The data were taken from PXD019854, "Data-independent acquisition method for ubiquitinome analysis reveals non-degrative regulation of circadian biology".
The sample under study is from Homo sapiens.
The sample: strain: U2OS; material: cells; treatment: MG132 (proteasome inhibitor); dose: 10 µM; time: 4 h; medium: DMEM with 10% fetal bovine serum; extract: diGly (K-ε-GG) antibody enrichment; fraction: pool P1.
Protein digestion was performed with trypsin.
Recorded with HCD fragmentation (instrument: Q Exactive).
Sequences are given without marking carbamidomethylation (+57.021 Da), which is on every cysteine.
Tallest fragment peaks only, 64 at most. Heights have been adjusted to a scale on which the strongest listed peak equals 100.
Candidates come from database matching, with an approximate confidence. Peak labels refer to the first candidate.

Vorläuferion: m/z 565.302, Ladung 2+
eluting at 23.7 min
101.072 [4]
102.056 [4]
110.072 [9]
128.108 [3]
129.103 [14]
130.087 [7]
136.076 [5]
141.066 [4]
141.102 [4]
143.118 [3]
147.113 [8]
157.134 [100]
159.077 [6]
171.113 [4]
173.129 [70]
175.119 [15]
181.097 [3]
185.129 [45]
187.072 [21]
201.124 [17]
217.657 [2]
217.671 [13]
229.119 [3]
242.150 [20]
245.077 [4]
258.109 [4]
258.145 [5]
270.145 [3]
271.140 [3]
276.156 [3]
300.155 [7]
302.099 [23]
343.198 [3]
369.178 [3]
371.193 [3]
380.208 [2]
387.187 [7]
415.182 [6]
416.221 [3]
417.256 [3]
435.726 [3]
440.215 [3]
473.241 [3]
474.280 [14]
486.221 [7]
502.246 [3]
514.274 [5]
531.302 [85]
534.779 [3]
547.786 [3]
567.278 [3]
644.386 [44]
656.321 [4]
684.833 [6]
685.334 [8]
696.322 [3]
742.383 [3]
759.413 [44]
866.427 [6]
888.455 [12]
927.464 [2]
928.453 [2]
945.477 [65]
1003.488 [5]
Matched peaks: 175.119 y1; 417.256 y2; 474.280 y3; 531.302 y4; 644.386 y5; 759.413 y6; 380.208 y6²⁺; 888.455 y7; 945.477 y8; 473.241 y8²⁺; 185.129 b2; 242.150 b3; 371.193 b4; 486.221 b5; 656.321 b7; 514.274 y4-NH3; 742.383 y6-NH3; 435.726 y7-H2O²⁺; 927.464 y8-H2O; 928.453 y8-NH3; 157.134 a2; 343.198 a4; 143.118 int LG-CO; 159.077 int GE-CO; 171.113 int LG; 187.072 int GE; 201.124 int DI-CO; 229.119 int DI; 245.077 int ED; 300.155 int LGE; 302.099 int GED; 415.182 int LGED; 102.056 immonium E
Sequence: ALGEDIGGK[+114.0429]R (prob. 99%)
Calculated monoisotopic mass: 1128.5887 Da
Bond coverage: 8 of 9
From protein: Transmembrane protein 234 (TMEM234, Q8WY98)
Precursor neutral mass: 1128.589 Da
Residues the ladder does not order: A1-L2